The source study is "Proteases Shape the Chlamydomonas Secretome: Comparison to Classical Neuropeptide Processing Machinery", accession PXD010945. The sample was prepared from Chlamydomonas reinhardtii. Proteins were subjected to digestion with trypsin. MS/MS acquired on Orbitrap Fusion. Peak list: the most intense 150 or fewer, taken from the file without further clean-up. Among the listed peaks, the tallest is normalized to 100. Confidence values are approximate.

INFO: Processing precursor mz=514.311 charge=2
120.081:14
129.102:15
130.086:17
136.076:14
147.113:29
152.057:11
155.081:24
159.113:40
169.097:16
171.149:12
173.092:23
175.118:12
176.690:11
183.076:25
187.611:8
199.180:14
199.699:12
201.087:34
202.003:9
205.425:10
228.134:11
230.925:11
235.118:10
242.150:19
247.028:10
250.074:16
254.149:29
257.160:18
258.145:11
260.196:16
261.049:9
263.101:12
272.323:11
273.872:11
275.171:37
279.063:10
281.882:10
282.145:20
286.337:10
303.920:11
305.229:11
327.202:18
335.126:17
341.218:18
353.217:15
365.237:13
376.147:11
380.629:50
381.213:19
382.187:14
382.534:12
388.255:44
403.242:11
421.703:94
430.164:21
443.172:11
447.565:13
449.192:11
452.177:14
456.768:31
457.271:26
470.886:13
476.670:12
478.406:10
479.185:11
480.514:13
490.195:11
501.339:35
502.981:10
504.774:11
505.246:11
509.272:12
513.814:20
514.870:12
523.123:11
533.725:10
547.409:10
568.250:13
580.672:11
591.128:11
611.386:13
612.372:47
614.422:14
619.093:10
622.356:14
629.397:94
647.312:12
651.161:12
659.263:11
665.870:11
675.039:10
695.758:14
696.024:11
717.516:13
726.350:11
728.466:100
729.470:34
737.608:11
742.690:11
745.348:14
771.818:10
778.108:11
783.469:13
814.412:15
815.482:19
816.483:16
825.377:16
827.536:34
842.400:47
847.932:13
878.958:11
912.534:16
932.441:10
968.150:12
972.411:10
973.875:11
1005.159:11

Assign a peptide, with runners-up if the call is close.
EAVVQLLQK
Estimated probability: 99%

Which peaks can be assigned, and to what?
y6	728.466
y5	629.397
y5-NH3	612.372
y3	388.255
y2	275.171
y4	501.339
y7	827.536
b2	201.087
y6 iso1	729.470
y1	147.113
b2-H2O	183.076
a2	173.092
b3-H2O	282.145
b4-H2O	381.213
int(VVQ)	327.202
int(VQL)	341.218
y2-H2O	257.160
y1-NH3	130.086
y1-H2O	129.102
b6-H2O	622.356
b5-H2O	509.272
y2-NH3	258.145

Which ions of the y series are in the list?
y1, y2, y3, y4, y5, y6 and y7.